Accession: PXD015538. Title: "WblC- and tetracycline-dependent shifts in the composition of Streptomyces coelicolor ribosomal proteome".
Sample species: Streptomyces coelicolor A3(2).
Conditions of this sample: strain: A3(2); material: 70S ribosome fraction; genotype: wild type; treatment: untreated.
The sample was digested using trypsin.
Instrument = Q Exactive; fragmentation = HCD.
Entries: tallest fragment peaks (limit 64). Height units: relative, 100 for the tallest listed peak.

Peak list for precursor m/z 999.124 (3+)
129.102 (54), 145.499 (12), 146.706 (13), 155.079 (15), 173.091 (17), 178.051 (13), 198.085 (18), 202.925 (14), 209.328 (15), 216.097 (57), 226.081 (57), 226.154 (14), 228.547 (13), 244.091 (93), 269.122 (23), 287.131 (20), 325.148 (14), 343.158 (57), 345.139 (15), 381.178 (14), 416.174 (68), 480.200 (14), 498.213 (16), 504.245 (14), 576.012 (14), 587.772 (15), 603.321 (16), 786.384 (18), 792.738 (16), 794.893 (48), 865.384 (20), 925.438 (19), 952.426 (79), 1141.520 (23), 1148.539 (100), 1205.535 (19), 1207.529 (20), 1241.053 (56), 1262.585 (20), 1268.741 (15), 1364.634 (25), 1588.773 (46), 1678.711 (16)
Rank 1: ATNEVAEAMNDNFPKTNPVSMMVNSGAR (probable)
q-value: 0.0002 | Protein's organism: Streptomyces coelicolor | Measured neutral mass: 2994.350 Da
Annotation: b2-H2O+ at 155.079; b2+ at 173.091; int(TN-H2O) at 198.085; int(TN) at 216.097; int(NE-H2O) at 226.081; int(PK) at 226.154; int(NE) at 244.091; b3-H2O+ at 269.122; b3+ at 287.131; int(NEV-H2O) at 325.148; int(NEV) at 343.158; int(TNE) at 345.139; b4+ at 416.174; b5-NH3+ at 498.213; y5+ at 504.245; y6+ at 603.321; y15-NH3++ at 786.384; y15++ at 794.893; y8+ at 865.384; y17++ at 925.438; y9+ at 952.426; y11+ at 1148.539; y22++ at 1205.535; y23++ at 1241.053; y12+ at 1262.585; y15+ at 1588.773